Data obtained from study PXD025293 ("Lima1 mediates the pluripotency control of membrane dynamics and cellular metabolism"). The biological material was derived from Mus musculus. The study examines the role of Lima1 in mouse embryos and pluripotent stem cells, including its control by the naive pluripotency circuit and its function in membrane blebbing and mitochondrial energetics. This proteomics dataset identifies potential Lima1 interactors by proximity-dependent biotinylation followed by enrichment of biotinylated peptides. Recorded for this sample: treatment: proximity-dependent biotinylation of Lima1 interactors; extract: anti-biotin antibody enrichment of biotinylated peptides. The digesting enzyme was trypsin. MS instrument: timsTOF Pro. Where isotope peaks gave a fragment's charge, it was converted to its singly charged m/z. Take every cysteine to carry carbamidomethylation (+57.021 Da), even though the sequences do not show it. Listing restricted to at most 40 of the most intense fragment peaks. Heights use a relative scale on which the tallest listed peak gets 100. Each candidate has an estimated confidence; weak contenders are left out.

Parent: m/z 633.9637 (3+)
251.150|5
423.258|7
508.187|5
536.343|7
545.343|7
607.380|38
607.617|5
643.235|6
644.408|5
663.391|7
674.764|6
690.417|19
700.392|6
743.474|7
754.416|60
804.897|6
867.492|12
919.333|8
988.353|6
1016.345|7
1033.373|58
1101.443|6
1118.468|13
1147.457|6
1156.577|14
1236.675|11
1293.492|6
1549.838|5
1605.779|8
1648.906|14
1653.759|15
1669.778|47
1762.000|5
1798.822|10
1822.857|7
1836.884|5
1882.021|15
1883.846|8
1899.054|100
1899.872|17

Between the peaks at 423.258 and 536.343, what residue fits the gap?
The gap is 113.085, which matches leucine or isoleucine (L/I), residue mass 113.084.

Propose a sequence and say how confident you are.
1. TECNHYNNIM(ox)ALYLK | 0.99

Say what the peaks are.
423.258 -> y3+ | 508.187 -> b8-H2O++ | 536.343 -> y4+ | 607.380 -> y5+ | 690.417 -> y6-CH4SO+ | 754.416 -> y6+ | 867.492 -> y7+ | 919.333 -> b7+ | 1016.345 -> b8-NH3+ | 1033.373 -> b8+ | 1293.492 -> b10+ | 1605.779 -> y13-CH4SO+ | 1669.778 -> y13+ | 1798.822 -> y14+ | 1899.872 -> precursor+

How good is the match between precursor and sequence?
From the calculated m/z, 633.9624, an error of +2.0 ppm follows.